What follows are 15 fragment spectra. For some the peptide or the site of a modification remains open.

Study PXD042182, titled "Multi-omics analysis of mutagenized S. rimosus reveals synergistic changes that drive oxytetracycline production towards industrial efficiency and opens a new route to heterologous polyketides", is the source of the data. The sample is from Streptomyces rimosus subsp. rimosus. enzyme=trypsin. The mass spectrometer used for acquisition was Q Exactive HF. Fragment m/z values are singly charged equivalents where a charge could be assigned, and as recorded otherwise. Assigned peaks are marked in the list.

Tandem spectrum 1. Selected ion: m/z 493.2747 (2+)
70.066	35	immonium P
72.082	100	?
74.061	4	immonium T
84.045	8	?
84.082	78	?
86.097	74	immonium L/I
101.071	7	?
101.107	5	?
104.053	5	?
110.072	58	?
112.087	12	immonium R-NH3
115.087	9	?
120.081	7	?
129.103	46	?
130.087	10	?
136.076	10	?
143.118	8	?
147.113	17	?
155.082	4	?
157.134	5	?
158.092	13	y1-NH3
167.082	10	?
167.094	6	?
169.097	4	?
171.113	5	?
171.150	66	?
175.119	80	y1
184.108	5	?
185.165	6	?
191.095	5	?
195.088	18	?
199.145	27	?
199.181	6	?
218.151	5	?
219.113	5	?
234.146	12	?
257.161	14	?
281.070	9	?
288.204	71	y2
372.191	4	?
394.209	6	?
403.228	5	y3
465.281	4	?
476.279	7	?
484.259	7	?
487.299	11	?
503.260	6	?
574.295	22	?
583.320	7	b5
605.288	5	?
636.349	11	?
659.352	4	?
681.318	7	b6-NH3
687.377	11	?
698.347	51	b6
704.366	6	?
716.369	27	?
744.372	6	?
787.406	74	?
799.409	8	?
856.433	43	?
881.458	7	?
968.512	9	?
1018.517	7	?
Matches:
  RITPDDIR | 80%
Probably mixed in: VVAGGDQLAR, 2+, precursor 493.27. Ions: 199.145 b2; 487.299 y4; 659.352 y6; 716.369 y7; 787.406 y8

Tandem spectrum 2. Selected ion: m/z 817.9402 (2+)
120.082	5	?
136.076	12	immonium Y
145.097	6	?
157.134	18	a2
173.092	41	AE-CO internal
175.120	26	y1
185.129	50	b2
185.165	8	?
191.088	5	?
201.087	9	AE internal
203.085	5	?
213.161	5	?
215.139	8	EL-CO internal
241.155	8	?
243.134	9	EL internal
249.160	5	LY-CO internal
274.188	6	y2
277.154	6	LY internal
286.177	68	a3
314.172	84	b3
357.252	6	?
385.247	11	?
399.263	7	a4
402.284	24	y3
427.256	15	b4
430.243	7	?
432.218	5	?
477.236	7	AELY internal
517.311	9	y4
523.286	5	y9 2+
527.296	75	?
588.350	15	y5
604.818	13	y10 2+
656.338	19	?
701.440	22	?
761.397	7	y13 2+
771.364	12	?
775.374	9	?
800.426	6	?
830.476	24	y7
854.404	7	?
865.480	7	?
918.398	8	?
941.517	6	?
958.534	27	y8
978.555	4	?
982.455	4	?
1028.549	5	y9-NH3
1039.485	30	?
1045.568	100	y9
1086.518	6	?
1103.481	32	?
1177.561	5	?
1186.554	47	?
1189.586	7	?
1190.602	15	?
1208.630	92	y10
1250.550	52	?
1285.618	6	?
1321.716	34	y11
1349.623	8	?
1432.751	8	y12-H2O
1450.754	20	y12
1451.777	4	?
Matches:
  LAELYSQELADKVR | 99%
Monoisotopic mass: 1633.8675 Da
Organism: Streptomyces rimosus

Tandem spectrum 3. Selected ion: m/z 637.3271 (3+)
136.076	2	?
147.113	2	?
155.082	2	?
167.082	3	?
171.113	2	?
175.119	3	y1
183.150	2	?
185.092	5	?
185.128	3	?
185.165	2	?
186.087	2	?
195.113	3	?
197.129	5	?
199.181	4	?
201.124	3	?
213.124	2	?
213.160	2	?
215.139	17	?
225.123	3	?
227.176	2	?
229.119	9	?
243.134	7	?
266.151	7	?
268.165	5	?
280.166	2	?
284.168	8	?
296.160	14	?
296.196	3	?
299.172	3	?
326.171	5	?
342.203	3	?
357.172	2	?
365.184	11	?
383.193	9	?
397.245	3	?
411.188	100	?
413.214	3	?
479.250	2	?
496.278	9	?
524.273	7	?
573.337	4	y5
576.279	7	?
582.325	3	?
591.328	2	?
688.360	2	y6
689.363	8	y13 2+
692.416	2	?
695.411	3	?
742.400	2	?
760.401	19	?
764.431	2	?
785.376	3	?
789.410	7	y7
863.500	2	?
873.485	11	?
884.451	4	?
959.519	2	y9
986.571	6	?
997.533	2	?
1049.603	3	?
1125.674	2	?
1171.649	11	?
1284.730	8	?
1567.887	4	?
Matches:
  GDNVFFVATGITDGDLLR | 90%
Monoisotopic mass: 1908.9581 Da
Organism: Streptomyces rimosus

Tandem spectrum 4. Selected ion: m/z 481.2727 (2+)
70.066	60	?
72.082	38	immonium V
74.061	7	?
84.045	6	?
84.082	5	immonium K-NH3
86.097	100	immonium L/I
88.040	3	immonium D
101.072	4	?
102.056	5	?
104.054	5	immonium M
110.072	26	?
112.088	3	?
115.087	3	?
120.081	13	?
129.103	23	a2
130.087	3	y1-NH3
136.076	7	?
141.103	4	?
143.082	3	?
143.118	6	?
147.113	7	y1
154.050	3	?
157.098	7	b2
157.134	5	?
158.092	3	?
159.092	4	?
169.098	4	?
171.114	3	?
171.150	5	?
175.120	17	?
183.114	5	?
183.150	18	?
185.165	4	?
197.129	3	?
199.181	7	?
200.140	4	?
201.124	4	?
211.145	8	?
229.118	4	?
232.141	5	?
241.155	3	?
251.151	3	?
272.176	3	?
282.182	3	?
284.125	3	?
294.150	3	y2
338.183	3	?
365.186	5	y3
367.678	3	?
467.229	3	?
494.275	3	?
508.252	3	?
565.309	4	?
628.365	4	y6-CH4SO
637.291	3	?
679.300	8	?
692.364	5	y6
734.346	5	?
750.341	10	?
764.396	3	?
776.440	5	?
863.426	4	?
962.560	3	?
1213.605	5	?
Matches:
  GVIDLVAM(+15.99)K | 99%
Monoisotopic mass: 960.5314 Da
Organism: Streptomyces rimosus

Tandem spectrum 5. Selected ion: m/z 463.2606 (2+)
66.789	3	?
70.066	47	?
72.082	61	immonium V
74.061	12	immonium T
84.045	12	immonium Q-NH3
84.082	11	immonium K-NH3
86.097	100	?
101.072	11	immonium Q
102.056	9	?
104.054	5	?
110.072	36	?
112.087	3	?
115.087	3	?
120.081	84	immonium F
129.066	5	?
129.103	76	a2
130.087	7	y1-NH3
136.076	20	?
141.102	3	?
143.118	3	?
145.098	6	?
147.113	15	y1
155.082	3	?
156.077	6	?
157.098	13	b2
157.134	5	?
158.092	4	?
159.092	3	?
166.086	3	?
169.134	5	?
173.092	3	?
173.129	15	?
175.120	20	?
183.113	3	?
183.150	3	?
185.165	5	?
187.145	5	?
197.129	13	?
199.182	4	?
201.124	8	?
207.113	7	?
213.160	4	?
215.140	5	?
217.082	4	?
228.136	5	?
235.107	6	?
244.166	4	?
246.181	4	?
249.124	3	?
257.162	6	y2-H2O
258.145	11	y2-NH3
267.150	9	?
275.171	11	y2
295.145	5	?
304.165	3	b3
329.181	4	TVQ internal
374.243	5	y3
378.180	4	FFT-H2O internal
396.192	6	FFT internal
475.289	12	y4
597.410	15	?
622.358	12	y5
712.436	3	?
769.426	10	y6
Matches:
  GVFFTVQK | 99%
Monoisotopic mass: 924.5069 Da
Organism: Streptomyces rimosus

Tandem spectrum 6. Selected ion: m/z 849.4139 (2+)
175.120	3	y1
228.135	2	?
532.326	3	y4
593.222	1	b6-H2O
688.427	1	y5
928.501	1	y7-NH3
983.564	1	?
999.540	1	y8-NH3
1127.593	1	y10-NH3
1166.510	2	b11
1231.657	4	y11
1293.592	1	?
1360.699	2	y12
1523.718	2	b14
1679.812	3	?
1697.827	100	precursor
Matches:
  (-17.03)-QPEESGAAQERPLFR | 90%
Monoisotopic mass: 1696.8169 Da
Organism: Streptomyces rimosus

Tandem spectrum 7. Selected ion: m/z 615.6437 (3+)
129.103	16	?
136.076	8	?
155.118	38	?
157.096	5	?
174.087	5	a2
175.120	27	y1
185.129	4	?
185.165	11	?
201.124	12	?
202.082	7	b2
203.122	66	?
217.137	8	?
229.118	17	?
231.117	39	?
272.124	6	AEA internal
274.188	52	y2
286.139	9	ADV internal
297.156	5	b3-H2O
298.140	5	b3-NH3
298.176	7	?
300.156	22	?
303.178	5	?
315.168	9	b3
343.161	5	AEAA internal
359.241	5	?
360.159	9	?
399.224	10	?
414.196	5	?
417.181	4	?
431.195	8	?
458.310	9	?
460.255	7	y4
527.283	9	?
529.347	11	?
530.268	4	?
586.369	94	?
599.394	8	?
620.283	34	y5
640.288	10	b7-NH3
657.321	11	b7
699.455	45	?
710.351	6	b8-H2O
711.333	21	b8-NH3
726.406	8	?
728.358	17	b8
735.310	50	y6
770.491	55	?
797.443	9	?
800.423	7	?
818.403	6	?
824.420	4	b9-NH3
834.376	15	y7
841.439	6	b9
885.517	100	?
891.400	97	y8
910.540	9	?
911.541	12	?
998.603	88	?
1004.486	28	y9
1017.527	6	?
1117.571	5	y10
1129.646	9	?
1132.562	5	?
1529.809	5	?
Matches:
  NSLAEAAALLGVDC(+57.02)ADVR | 99%
Monoisotopic mass: 1843.9098 Da
Organism: Streptomyces rimosus

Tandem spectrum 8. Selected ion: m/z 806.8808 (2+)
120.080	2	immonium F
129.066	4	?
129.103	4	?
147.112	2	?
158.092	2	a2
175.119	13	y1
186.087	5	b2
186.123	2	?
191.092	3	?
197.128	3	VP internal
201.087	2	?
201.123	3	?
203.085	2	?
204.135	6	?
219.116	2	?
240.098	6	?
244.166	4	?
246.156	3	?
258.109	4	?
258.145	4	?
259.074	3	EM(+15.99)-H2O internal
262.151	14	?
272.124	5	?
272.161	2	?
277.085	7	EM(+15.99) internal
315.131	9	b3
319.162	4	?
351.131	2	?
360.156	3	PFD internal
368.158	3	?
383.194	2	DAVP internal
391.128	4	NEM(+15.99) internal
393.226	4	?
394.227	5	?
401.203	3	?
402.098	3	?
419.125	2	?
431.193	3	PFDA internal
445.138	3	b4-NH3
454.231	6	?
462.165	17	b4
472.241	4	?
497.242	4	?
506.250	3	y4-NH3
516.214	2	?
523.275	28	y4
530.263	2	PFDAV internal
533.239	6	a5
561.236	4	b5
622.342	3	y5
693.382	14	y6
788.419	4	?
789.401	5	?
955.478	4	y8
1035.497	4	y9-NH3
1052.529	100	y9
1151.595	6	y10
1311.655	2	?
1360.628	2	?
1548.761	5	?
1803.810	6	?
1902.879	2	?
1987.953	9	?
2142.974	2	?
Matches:
  ANEM(+15.99)VPFDAVPNHR | 99%
Monoisotopic mass: 1611.7464 Da
Organism: Streptomyces rimosus

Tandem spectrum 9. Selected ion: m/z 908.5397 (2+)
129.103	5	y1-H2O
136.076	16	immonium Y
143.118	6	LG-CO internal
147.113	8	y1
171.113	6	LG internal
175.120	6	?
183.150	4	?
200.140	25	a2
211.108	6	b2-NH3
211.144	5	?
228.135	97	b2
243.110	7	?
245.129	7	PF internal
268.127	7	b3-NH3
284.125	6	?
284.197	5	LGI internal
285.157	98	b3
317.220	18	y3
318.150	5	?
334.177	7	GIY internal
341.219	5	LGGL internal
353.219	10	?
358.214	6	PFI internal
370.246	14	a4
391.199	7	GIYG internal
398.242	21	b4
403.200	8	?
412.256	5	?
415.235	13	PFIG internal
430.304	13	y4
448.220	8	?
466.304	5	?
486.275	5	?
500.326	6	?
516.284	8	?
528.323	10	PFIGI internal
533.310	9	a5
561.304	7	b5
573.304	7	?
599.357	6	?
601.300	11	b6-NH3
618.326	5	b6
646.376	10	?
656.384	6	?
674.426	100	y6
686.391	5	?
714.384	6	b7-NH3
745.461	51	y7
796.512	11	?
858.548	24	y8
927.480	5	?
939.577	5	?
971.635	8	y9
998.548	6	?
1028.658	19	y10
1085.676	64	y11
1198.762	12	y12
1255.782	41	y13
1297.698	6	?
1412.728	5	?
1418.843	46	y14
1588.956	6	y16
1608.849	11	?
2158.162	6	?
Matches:
  NLGIYGLGGLIAPFIGIK | 99%
Monoisotopic mass: 1815.0658 Da
Organism: Streptomyces rimosus

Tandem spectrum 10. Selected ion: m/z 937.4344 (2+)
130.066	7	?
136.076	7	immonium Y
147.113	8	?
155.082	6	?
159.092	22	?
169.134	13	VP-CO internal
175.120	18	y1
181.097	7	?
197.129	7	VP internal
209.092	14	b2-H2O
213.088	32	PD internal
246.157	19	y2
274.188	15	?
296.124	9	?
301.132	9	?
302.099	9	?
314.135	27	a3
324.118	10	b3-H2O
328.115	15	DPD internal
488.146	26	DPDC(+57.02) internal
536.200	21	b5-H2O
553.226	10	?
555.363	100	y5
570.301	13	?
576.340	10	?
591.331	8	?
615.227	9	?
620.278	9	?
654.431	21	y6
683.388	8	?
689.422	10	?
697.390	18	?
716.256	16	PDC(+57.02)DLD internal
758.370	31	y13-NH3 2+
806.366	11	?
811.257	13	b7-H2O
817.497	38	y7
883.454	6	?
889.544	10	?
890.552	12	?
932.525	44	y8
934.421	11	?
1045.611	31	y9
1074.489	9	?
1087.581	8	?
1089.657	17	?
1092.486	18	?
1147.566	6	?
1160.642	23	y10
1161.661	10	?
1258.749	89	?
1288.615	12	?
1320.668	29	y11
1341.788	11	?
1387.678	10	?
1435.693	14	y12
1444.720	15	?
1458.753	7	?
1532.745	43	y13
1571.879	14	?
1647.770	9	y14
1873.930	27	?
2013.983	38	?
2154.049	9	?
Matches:
  EPDPDC(+57.02)DLDYVPLVAR | 99%
Monoisotopic mass: 1872.8564 Da
Organism: Streptomyces rimosus

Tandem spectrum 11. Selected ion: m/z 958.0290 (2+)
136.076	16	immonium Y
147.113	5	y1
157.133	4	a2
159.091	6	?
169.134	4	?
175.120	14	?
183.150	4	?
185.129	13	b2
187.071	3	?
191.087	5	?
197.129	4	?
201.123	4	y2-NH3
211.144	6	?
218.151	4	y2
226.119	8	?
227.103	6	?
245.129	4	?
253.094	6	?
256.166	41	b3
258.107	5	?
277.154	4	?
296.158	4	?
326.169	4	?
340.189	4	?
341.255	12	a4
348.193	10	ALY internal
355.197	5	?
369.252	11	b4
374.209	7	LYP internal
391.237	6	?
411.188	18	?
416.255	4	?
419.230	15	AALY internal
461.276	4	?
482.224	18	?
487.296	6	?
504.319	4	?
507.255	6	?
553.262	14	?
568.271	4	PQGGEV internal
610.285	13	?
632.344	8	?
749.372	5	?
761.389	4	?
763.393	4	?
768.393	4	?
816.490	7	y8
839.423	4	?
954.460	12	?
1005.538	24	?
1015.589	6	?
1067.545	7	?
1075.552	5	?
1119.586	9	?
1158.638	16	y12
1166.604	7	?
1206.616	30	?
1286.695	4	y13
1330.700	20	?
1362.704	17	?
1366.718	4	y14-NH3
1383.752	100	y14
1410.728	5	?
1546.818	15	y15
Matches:
  LAALYPQGGEVTVADLVAK | 99%
Monoisotopic mass: 1914.0462 Da
Organism: Streptomyces rimosus

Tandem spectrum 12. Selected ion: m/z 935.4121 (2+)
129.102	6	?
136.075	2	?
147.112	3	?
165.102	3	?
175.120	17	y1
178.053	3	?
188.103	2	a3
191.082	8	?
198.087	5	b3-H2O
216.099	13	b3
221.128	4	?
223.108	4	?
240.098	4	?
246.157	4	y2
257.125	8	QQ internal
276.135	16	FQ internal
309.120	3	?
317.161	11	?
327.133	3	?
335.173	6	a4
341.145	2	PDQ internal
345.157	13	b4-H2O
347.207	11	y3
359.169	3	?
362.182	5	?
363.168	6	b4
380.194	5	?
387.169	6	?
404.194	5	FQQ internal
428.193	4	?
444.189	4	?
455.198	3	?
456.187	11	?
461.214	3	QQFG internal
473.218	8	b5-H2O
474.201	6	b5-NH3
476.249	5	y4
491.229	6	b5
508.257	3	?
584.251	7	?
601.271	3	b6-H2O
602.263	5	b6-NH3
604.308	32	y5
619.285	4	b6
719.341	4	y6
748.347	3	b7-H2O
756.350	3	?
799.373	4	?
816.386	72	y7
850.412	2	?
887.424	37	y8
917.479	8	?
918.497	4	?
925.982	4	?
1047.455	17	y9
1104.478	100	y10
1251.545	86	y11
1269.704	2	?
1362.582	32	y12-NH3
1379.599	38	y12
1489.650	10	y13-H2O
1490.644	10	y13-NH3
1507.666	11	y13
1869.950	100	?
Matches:
  GGTFQQFGC(+57.02)APDQETAR | 99%
Monoisotopic mass: 1868.8112 Da
Organism: Streptomyces rimosus

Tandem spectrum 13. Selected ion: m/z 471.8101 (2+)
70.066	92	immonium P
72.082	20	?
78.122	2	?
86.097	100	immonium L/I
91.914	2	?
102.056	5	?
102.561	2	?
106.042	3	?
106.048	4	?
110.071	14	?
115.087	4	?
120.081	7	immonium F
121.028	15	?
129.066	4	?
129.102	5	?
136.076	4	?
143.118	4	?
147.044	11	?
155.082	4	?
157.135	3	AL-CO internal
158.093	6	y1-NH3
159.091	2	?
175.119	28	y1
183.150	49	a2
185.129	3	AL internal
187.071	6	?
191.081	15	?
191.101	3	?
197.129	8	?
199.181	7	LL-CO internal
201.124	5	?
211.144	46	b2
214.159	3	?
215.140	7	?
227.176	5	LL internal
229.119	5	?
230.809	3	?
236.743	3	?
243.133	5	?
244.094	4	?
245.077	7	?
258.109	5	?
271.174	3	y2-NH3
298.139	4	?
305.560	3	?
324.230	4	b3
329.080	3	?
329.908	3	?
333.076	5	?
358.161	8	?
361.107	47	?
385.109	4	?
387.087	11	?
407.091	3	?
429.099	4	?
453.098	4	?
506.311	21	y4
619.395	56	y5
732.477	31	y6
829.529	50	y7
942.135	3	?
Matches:
  IPLLFALR | 98%
Monoisotopic mass: 941.6062 Da
Organism: Streptomyces rimosus

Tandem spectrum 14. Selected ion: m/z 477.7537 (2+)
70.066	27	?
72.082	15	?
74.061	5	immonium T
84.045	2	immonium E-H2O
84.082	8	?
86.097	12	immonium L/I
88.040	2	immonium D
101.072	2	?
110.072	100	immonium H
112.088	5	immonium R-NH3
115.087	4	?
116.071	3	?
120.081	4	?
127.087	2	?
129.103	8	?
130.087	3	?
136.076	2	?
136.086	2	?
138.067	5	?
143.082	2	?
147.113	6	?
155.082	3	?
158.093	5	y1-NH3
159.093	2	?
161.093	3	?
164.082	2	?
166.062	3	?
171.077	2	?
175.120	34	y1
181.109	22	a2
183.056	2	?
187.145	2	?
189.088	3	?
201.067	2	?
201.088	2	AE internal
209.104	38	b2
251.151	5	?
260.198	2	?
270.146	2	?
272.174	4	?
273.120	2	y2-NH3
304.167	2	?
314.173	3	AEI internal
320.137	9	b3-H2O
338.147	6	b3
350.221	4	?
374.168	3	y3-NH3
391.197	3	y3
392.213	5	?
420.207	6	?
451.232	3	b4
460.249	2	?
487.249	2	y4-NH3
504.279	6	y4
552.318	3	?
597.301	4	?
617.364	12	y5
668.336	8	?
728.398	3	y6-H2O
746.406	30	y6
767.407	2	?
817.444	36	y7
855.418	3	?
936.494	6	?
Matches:
  HAEILTDR | 99%
Monoisotopic mass: 953.4930 Da
Organism: Streptomyces rimosus

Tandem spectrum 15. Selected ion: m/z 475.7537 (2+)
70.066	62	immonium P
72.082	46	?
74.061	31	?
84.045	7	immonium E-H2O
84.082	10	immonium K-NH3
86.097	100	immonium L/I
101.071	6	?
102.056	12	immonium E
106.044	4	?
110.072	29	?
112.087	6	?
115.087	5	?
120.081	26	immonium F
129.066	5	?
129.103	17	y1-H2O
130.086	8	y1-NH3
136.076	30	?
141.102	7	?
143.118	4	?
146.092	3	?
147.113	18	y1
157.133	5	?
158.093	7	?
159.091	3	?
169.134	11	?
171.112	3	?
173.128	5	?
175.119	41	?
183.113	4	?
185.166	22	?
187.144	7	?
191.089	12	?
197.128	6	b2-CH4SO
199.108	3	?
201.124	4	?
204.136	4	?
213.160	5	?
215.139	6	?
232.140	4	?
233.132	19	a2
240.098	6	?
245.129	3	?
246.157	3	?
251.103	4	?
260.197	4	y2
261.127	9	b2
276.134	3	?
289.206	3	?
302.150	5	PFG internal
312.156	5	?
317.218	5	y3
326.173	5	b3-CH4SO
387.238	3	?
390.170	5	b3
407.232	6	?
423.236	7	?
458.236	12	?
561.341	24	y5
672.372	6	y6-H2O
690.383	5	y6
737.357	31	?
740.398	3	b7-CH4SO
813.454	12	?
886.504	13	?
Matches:
  M(+15.99)LEPFGIK | 99%
Monoisotopic mass: 949.4943 Da
Organism: Streptomyces rimosus